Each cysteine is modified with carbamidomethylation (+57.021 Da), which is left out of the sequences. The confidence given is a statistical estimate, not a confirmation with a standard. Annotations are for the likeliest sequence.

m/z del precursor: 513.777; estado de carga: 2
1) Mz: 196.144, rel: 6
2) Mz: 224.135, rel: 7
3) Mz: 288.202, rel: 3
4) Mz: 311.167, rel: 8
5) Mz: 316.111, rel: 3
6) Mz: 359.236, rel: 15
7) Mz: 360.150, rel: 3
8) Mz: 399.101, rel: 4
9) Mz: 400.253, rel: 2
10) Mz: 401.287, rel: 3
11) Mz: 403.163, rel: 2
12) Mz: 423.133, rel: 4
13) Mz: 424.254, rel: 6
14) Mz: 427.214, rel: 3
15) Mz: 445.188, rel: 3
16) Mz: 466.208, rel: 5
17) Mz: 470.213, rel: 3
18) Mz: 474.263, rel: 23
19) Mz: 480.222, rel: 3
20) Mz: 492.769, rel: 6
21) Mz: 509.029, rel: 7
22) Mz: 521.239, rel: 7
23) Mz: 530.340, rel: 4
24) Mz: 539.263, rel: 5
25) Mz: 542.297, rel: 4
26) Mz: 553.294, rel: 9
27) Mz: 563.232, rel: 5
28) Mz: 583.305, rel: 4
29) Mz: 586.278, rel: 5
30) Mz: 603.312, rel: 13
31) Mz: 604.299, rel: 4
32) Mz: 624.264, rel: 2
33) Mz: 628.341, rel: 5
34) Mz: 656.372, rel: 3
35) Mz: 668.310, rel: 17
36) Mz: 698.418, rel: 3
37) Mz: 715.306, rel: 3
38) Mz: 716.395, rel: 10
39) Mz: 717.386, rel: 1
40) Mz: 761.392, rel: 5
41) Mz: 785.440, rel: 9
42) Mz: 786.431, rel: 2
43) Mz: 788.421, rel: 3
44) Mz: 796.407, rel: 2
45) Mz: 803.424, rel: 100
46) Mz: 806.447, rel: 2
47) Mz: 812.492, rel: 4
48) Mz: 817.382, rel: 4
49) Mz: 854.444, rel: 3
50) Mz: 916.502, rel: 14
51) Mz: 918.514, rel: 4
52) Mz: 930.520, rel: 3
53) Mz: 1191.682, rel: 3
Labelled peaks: nothing assigned
Sequence: unidentified
Observed mass: 1025.539 Da

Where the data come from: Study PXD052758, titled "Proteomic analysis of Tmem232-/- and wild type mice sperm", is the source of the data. Biological source: Mus musculus. Conditions of this sample: material: sperm from caudal epididymis; time: 8 weeks old; multiplexed genotypes: Tmem232 knockout and wild type. Cleaved with trypsin. The mass spectrometer used for acquisition was timsTOF Pro. Fragment m/z values are singly charged equivalents where a charge could be assigned, and as recorded otherwise.